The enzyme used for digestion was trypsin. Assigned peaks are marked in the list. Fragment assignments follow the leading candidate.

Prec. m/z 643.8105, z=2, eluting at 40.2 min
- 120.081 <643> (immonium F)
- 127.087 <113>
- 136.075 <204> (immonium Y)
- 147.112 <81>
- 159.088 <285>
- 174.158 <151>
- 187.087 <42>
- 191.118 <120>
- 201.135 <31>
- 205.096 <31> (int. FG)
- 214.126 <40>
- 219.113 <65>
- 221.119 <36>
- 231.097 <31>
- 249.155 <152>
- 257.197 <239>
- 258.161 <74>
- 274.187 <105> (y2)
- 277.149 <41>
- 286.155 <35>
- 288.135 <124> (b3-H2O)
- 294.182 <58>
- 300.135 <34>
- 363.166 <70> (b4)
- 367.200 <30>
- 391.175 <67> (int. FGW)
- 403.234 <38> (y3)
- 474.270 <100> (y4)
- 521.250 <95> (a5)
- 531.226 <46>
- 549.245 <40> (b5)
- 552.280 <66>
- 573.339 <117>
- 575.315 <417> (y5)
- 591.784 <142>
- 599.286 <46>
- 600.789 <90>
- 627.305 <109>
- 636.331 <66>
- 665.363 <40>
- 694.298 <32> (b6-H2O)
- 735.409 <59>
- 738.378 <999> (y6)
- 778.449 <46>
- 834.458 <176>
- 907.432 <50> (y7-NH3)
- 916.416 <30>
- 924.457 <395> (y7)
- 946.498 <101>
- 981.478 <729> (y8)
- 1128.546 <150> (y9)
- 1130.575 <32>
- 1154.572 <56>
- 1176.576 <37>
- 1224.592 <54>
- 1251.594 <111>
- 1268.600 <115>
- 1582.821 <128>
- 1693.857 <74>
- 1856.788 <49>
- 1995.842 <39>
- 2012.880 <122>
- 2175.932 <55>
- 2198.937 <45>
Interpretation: GTFGWYTAEVR - 99%
Calculated mass: 1285.6091 Da; Explained intensity: 54%; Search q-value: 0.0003; Order not shown by the fragments: G1-T2, V10-R11